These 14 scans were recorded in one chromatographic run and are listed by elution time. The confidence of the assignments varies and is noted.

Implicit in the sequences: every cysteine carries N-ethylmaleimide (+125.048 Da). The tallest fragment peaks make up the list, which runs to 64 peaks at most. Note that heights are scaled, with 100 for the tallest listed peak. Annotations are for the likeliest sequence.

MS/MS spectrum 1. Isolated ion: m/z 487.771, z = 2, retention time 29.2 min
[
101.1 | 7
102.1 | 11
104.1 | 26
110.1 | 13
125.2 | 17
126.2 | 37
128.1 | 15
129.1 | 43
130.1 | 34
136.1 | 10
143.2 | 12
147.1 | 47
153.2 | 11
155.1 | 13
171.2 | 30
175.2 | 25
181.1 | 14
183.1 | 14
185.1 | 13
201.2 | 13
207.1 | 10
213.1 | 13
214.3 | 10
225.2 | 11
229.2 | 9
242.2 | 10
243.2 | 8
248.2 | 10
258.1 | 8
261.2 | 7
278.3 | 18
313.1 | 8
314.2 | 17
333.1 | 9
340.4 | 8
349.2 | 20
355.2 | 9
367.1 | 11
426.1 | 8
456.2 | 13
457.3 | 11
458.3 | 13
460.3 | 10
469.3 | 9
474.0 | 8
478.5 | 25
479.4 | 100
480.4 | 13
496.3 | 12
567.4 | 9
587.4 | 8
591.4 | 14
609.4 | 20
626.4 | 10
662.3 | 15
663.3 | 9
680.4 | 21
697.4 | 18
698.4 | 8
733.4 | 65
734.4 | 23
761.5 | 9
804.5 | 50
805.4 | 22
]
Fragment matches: {"y1": 147.1, "y2": 278.3, "y3": 349.2, "y5": 591.4, "y6": 662.3, "y7": 733.4, "y8": 804.5, "b1": 171.2, "b2": 242.2, "b3": 313.1, "b6": 626.4, "b7": 697.4, "y1-H2O": 129.1, "y2-NH3": 261.2, "b2-NH3": 225.2, "b6-NH3": 609.4, "b7-NH3": 680.4, "b7-H2O^2": 340.4, "a1": 143.2, "immonium M": 104.1, "b7 isotope": 698.4, "y7 isotope": 734.4, "y8 isotope": 805.4}
Putative IDs:
  [+42.0106]-KAAALEAMK, probability 90%
Theoretical neutral mass: 973.5267 Da | Share of listed intensity explained: 45%

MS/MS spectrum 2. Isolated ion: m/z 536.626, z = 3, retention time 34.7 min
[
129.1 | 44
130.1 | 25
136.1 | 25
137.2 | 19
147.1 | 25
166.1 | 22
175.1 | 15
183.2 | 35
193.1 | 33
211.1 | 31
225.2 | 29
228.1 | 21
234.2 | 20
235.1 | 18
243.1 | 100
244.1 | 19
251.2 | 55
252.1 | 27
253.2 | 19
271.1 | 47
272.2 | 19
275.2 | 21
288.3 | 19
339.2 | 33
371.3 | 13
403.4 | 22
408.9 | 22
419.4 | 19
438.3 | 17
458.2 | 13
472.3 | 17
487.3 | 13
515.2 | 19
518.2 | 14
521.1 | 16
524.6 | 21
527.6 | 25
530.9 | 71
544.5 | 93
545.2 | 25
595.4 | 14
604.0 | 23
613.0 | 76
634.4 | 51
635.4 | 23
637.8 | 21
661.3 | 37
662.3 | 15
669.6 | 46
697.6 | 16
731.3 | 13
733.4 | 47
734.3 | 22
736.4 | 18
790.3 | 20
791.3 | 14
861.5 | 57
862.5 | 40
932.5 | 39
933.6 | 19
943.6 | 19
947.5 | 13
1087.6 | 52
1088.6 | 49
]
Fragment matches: {"y1": 147.1, "y2": 275.2, "y3": 403.4, "y5": 661.3, "y6": 790.3, "y9": 1087.6, "y9^2": 544.5, "y10^2": 613.0, "y11^2": 669.6, "b2": 271.1, "b4": 521.1, "b8": 947.5, "b12^2": 731.3, "y1-H2O": 129.1, "a2": 243.1, "p-H2O^3": 530.9, "y5 isotope": 662.3}
Putative IDs:
  [+42.0106]-DLLHPSLEEEKKK, probability 65%

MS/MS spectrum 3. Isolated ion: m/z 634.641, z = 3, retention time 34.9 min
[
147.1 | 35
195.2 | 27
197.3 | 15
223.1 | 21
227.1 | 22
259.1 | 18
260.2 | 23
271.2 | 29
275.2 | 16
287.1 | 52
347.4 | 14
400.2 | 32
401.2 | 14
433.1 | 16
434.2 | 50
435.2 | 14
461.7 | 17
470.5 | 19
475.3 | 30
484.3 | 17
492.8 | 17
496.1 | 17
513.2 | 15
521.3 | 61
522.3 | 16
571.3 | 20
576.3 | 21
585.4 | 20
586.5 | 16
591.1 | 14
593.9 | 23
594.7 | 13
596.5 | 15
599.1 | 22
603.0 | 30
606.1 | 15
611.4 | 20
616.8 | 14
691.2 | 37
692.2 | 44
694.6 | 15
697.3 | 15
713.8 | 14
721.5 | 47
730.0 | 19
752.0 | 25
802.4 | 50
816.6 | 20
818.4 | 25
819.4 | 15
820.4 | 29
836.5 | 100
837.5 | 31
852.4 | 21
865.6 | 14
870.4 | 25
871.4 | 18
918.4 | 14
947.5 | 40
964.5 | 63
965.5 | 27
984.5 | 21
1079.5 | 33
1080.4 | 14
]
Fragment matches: {"y1": 147.1, "y2": 275.2, "y4": 475.3, "y5": 576.3, "y6": 691.2, "y7": 819.4, "y8": 918.4, "y13^2": 752.0, "y14^2": 816.6, "b2": 271.2, "b3": 400.2, "b4": 513.2, "b7": 870.4, "b8": 984.5, "b8^2": 492.8, "y7-NH3": 802.4, "b7 isotope": 871.4}
Putative IDs:
  [+42.0106]-IDEIKNDNVQDTAEQK, probability 85%
Theoretical neutral mass: 1900.9014 Da | Share of listed intensity explained: 26% | Organism: Homo sapiens

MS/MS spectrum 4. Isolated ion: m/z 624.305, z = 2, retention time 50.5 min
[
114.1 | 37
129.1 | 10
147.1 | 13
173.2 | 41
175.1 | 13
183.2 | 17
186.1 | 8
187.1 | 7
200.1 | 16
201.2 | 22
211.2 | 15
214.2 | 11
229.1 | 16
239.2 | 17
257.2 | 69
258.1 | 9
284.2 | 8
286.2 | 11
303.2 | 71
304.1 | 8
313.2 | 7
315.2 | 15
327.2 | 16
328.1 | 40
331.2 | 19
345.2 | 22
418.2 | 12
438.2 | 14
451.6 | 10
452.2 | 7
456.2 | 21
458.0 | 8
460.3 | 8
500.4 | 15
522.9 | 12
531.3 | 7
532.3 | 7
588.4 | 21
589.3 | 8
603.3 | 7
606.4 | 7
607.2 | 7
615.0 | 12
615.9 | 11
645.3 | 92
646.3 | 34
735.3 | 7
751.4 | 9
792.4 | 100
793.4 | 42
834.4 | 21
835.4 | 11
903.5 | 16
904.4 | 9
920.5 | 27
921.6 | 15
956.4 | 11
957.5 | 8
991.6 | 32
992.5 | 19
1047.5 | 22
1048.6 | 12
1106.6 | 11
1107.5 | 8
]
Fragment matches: {"y1": 175.1, "y2": 303.2, "y3": 418.2, "y4": 531.3, "y5": 588.4, "y6": 645.3, "y7": 792.4, "y8": 920.5, "y9": 991.6, "y10": 1106.6, "b2": 257.2, "b3": 328.1, "b4": 456.2, "b5": 603.3, "y2-NH3": 286.2, "y8-NH3": 903.5, "b2-H2O": 239.2, "b4-H2O": 438.2, "a1": 114.1, "a2": 229.1, "y5 isotope": 589.3, "y6 isotope": 646.3, "y7 isotope": 793.4, "y8-NH3 isotope": 904.4, "y8 isotope": 921.6, "y9 isotope": 992.5, "y10 isotope": 1107.5}
Putative IDs:
  [+42.0106]-VDAQFGGIDQR, probability 85%
Theoretical neutral mass: 1246.5942 Da | Share of listed intensity explained: 62% | Organism: Homo sapiens

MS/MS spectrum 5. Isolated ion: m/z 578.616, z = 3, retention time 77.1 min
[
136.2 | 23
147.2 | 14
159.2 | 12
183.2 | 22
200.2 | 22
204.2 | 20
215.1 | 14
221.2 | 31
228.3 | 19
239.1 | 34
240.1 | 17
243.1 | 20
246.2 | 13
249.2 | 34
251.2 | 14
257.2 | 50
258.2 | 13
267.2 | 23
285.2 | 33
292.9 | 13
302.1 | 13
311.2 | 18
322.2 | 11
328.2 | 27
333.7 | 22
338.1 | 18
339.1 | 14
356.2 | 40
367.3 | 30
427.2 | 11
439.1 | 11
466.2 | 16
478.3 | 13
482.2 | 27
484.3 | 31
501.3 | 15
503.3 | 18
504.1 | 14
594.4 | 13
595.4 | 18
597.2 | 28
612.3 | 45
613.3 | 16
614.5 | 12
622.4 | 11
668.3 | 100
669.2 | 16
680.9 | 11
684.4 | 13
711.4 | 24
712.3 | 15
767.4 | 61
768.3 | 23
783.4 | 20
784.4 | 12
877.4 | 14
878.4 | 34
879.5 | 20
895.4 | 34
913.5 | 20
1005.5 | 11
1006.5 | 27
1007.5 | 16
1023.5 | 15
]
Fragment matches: {"y1": 147.2, "y2": 204.2, "y3": 367.3, "y4": 482.2, "y5": 597.2, "y6": 668.3, "y7": 767.4, "y8": 895.4, "y9": 1023.5, "b2": 285.2, "b3": 356.2, "b5": 612.3, "b6": 711.4, "b12^2": 684.4, "y9-NH3": 1006.5, "b2-H2O": 267.2, "b4-H2O": 466.2, "a2": 257.2, "a3": 328.2, "b4 or b8^2": 484.3, "immonium Y": 136.2, "b5 isotope": 613.3, "y6 isotope": 669.2, "y7 isotope": 768.3, "y9-NH3 isotope": 1007.5}
Putative IDs:
  [+42.0106]-ELAQQVQQVADDYGK, probability 85%
Theoretical neutral mass: 1732.8268 Da | Share of listed intensity explained: 53%

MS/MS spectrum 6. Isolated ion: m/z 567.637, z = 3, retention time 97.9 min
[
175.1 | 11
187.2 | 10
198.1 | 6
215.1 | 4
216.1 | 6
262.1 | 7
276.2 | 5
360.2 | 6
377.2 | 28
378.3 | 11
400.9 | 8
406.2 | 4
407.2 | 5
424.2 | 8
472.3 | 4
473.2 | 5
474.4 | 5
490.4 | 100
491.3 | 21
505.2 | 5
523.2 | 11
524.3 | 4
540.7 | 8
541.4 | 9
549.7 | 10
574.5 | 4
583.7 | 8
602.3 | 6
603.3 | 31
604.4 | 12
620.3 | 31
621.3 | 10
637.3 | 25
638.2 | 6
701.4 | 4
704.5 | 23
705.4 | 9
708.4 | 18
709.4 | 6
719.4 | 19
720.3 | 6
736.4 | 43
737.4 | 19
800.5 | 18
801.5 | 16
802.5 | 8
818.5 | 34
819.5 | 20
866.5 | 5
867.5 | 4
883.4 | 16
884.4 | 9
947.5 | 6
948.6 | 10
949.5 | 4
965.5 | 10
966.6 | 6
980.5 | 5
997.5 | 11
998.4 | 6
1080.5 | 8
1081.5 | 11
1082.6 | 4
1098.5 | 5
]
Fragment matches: {"y1": 175.1, "y2": 276.2, "y3": 377.2, "y4": 490.4, "y5": 603.3, "y6": 704.5, "y7": 818.5, "y8": 965.5, "b4": 424.2, "b5": 523.2, "b5^2": 262.1, "b6": 637.3, "b7": 736.4, "b8": 883.4, "b9": 997.5, "b10": 1098.5, "b10^2": 549.7, "y4-H2O": 472.3, "y7-H2O": 800.5, "y8-H2O": 947.5, "y8-NH3": 948.6, "y8-H2O^2": 474.4, "b4-H2O": 406.2, "b4-NH3": 407.2, "b5-H2O": 505.2, "b6-NH3": 620.3, "b7-NH3": 719.4, "b8-NH3": 866.5, "b10-H2O": 1080.5, "b10-NH3": 1081.5, "y4 isotope": 491.3, "b5 isotope": 524.3, "y5 isotope": 604.4, "b6-NH3 isotope": 621.3, "b6 isotope": 638.2, "y6 isotope": 705.4, "b7-NH3 isotope": 720.3, "b7 isotope": 737.4, "y7 isotope": 819.5, "b8 isotope": 884.4, "y8-NH3 isotope": 949.5, "y8 isotope": 966.6, "b9 isotope": 998.4, "b10-NH3 isotope": 1082.6}
Putative IDs:
  KGTDVNVFNTILTTR with a sodium ion in place of a proton (+21.982 Da); the site is not settled, probability 90%
Organism: Homo sapiens

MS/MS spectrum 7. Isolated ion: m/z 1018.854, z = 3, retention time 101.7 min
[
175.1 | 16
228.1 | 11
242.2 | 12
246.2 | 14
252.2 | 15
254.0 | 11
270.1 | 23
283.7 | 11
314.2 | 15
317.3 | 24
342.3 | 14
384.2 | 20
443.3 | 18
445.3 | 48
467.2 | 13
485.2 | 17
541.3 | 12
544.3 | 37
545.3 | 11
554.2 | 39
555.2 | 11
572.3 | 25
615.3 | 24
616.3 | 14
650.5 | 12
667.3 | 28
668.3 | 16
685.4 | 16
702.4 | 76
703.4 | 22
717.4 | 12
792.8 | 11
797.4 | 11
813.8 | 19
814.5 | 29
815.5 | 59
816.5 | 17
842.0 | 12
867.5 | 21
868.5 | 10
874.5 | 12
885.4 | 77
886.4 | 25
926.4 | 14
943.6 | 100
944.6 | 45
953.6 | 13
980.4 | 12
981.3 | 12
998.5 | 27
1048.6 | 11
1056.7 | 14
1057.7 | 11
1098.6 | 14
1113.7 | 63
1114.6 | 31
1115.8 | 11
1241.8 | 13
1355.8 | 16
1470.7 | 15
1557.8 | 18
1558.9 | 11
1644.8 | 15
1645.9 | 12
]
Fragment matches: {"y1": 175.1, "y2": 246.2, "y3": 317.3, "y4": 445.3, "y5": 544.3, "y6": 615.3, "y7": 702.4, "y8": 815.5, "y9": 943.6, "y10": 1056.7, "y11": 1113.7, "y12": 1241.8, "y13": 1355.8, "y14": 1470.7, "y15": 1557.8, "y16": 1644.8, "b2": 270.1, "b3": 384.2, "b4": 485.2, "b5": 572.3, "b6": 685.4, "b7": 814.5, "b8": 885.4, "b9": 998.5, "b15^2": 792.8, "y2-H2O": 228.1, "b2-H2O": 252.2, "b4-H2O": 467.2, "b6-H2O": 667.3, "b7-NH3": 797.4, "b8-H2O": 867.5, "a2": 242.2, "y5 isotope": 545.3, "y7 isotope": 703.4, "y8 isotope": 816.5, "b8 isotope": 886.4, "y9 isotope": 944.6, "y10 isotope": 1057.7, "y11 isotope": 1114.6, "y15 isotope": 1558.9, "y16 isotope": 1645.9}
Putative IDs:
  [+42.0106]-VQNTSLEAIVQNASSDNQGIQLSAVQAAR, probability 75%

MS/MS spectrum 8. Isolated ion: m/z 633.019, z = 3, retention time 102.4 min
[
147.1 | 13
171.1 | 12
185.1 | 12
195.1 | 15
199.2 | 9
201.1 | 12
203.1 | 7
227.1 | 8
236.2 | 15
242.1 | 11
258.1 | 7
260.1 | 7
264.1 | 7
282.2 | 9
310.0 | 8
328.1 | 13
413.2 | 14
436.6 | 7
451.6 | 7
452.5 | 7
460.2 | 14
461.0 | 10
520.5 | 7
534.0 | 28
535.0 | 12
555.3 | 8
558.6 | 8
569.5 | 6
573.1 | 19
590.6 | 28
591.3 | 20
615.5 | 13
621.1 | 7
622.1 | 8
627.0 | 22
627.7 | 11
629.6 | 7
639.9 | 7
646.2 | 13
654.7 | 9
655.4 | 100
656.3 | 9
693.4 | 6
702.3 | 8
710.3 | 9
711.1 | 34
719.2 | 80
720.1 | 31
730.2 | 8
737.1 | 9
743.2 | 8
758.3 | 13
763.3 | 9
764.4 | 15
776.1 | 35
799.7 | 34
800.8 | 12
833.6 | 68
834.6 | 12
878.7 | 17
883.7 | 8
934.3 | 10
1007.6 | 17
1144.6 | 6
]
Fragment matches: {"y1": 147.1, "y2": 260.1, "y7": 878.7, "y8": 1007.6, "y9": 1144.6, "y9^2": 573.1, "y10^2": 629.6, "y12^2": 743.2, "y13^2": 799.7, "b3": 413.2, "b4^2": 264.1, "b2-H2O": 282.2}
Putative IDs:
  [+42.0106]-EKLNLLHEFLQTEIK, probability 75%
  EK[+42.0106]LNLLHEFLQTEIK, probability 10%
Too few site-determining ions to place the modification firmly.

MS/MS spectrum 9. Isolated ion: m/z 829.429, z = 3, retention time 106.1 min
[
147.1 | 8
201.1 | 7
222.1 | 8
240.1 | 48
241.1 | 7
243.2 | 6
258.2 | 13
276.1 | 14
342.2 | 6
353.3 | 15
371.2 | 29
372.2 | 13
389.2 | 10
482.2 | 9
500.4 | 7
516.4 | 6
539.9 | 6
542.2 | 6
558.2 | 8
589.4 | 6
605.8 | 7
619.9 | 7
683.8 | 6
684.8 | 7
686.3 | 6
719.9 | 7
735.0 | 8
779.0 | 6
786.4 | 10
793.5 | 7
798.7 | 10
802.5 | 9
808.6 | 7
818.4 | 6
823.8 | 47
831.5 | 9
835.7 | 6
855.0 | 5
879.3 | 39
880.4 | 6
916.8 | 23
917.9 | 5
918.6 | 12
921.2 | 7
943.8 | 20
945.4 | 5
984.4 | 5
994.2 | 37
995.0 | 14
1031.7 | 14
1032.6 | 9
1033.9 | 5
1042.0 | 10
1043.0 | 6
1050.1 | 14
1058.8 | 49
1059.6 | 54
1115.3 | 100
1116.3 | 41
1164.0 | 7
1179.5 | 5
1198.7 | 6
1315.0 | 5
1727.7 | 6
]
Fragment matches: {"y1": 147.1, "y2": 276.1, "y3": 389.2, "y5": 589.4, "y9": 1031.7, "y9^2": 516.4, "y14^2": 879.3, "y15^2": 943.8, "y16^2": 994.2, "y17^2": 1058.8, "y18^2": 1115.3, "b2": 258.2, "b3": 371.2, "b2-H2O": 240.1, "b3-H2O": 353.3, "b4-H2O": 482.2, "p-H2O^3": 823.8, "y9 isotope": 1032.6}
Putative IDs:
  EKIETELRDICN[+0.9840]DVLSLLEK, probability 95%
Theoretical neutral mass: 2485.2622 Da | Share of listed intensity explained: 52%

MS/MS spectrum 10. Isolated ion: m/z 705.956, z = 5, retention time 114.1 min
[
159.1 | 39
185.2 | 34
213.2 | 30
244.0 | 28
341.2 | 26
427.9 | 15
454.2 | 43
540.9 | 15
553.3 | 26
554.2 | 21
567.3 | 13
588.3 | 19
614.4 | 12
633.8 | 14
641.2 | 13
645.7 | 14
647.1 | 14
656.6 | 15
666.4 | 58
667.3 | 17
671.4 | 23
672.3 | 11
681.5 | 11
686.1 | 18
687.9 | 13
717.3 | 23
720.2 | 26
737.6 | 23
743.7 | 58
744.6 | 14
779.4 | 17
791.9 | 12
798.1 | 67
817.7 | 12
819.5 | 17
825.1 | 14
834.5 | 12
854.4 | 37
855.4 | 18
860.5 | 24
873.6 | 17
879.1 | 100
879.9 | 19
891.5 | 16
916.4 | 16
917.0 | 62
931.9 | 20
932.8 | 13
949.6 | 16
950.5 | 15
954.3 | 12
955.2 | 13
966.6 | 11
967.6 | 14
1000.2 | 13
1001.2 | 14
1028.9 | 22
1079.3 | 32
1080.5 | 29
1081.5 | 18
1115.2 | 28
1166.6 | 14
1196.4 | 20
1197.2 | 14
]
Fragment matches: {"y4": 588.3, "y5": 717.3, "y6": 854.4, "y6^2": 427.9, "y7": 967.6, "y8^2": 540.9, "y10^2": 633.8, "y16^2": 1000.2, "y18^2": 1079.3, "y19^3": 743.7, "y20^2": 1196.4, "y20^3": 798.1, "y22^3": 879.1, "b2": 213.2, "b5": 553.3, "b6": 666.4, "b7": 779.4, "b9": 949.6, "a2": 185.2, "immonium W": 159.1, "b6 isotope": 667.3, "y6 isotope": 855.4}
Putative IDs:
  [+26.0157]-VSPNELILGWYATGHDITEHSVLIHEYYSR, probability 90%
Theoretical neutral mass: 3524.7365 Da | Share of listed intensity explained: 47%

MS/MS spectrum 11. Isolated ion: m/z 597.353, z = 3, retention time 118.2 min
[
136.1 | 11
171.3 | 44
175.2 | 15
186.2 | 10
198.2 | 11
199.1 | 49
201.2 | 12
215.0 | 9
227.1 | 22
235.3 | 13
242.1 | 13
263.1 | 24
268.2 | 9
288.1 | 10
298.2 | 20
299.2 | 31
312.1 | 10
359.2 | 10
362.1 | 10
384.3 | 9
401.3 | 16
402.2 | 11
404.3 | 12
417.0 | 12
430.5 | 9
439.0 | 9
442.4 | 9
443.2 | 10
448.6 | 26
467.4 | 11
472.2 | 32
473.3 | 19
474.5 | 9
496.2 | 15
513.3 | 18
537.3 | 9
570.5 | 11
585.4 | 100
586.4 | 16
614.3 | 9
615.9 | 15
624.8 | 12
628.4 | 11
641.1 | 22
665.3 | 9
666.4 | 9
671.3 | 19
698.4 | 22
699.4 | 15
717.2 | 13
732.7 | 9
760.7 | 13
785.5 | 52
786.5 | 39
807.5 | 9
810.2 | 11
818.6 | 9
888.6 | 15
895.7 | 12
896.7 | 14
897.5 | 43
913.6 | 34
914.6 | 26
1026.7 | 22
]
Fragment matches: {"y1": 175.2, "y2": 288.1, "y3": 401.3, "y3^2": 201.2, "y4": 472.2, "y5": 585.4, "y6": 698.4, "y7": 785.5, "y8": 913.6, "y9": 1026.7, "b2": 199.1, "b3": 298.2, "b4-H2O": 443.2, "immonium Y": 136.1, "y5 isotope": 586.4, "y8 isotope": 914.6}
Putative IDs:
  VVVYSN[+0.9840]TIQSIIAIIR, probability 95%
Theoretical neutral mass: 1789.0349 Da | Share of listed intensity explained: 39%

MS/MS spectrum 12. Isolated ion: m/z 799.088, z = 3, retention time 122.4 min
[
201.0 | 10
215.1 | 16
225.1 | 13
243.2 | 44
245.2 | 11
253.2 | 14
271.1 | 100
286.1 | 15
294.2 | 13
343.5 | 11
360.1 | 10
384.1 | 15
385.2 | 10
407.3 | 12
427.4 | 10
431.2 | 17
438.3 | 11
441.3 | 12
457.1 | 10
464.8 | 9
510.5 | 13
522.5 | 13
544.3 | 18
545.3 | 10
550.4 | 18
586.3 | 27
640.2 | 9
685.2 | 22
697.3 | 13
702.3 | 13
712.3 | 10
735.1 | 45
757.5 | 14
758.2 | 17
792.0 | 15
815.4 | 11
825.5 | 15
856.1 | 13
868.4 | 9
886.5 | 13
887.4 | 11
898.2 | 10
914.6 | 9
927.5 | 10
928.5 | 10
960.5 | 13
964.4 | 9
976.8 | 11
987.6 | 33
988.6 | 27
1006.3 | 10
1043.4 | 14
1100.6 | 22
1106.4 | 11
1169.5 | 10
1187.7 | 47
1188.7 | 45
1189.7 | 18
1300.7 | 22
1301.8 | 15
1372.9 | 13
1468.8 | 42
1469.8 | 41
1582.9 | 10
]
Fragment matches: {"y2": 294.2, "y3": 431.2, "y4": 544.3, "y6": 757.5, "y7": 886.5, "y8": 987.6, "y9": 1100.6, "y10": 1187.7, "y11": 1300.7, "y13": 1468.8, "y13^2": 735.1, "y14": 1582.9, "y14^2": 792.0, "y15^2": 856.1, "b2": 271.1, "b3": 384.1, "b5": 586.3, "b6": 685.2, "b8": 927.5, "a2": 243.2, "y11 isotope": 1301.8, "y13 isotope": 1469.8}
Putative IDs:
  [+42.0106]-VELSDVQNPAISITENVLHFK, probability 85%
Theoretical neutral mass: 2394.2431 Da | Share of listed intensity explained: 52% | Organism: Homo sapiens

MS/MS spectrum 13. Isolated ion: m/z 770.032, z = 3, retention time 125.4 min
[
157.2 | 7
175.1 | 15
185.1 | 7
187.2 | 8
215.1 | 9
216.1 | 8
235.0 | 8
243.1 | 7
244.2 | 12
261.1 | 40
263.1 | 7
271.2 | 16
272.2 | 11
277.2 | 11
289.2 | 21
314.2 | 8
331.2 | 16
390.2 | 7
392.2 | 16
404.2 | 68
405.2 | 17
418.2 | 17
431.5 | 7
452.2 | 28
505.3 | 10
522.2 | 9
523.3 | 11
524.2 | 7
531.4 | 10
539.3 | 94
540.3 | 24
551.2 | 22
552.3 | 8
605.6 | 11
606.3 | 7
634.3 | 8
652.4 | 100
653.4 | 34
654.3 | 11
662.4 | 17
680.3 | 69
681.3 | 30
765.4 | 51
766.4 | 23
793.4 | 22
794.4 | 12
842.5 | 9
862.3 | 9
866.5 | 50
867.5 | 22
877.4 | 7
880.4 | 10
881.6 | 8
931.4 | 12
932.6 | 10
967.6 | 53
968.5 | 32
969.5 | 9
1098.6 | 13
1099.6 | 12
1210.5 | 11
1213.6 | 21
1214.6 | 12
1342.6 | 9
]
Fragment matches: {"y1": 175.1, "y3": 452.2, "y4": 539.3, "y5": 652.4, "y6": 765.4, "y7": 866.5, "y8": 967.6, "y9": 1098.6, "y10": 1213.6, "b3": 404.2, "b4": 551.2, "b5": 680.3, "b6": 793.4, "b7": 880.4, "b10": 1210.5, "y1-H2O": 157.2, "y4-NH3": 522.2, "y5-H2O": 634.3, "a2": 261.1, "a4": 523.3, "b2-H2O or y2-H2O": 271.2, "y2 or b2": 289.2, "b3 isotope": 405.2, "y4 isotope": 540.3, "b4 isotope": 552.3, "y5 isotope": 653.4, "b5 isotope": 681.3, "y6 isotope": 766.4, "b6 isotope": 794.4, "y7 isotope": 867.5, "y8 isotope": 968.5, "y9 isotope": 1099.6, "y10 isotope": 1214.6}
Putative IDs:
  [+42.0106]-VFDFELSSQDMTTLLSYNR, probability 85%
Theoretical neutral mass: 2307.0729 Da | Share of listed intensity explained: 76% | Organism: Homo sapiens

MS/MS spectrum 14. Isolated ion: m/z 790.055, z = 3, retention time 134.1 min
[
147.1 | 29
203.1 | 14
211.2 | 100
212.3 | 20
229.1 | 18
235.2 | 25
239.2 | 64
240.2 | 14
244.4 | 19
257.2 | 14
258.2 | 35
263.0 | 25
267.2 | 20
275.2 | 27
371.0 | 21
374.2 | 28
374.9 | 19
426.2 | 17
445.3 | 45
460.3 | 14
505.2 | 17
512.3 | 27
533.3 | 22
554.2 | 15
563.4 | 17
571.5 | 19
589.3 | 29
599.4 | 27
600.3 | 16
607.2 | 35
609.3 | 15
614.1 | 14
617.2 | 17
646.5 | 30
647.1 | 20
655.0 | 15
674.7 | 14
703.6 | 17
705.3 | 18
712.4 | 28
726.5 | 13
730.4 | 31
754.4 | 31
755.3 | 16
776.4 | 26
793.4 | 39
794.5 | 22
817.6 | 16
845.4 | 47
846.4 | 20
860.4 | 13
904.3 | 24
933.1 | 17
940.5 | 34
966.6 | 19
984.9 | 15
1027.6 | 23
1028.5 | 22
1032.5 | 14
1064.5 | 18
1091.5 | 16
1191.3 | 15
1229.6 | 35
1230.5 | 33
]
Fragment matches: {"y1": 147.1, "y2": 275.2, "y3": 374.2, "y4": 445.3, "y6": 646.5, "y7": 793.4, "y8": 940.5, "y9": 1027.6, "y11": 1229.6, "b2": 239.2, "b6": 617.2, "b7": 730.4, "b8": 845.4, "b11^2": 614.1, "y2-H2O": 257.2, "y2-NH3": 258.2, "y7-NH3": 776.4, "b5-H2O": 512.3, "b6-H2O": 599.4, "b7-H2O": 712.4, "a2": 211.2, "y7 isotope": 794.5, "b8 isotope": 846.4, "y11 isotope": 1230.5}
Putative IDs:
  [+26.0157]-VIFSGSLDFFSDSFFNSAVQK, probability 85%
Theoretical neutral mass: 2367.1423 Da | Share of listed intensity explained: 52% | Organism: Homo sapiens

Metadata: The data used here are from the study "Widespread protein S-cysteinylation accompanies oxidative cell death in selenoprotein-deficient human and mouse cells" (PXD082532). Species in the dataset: Homo sapiens and Mus musculus. Experimental condition: extract: in-gel tryptic digest. The proteins underwent trypsin digestion. Fragmentation: HCD; instrument: Orbitrap Fusion Lumos. Fragment masses are of low resolution, good to about 0.5 m/z.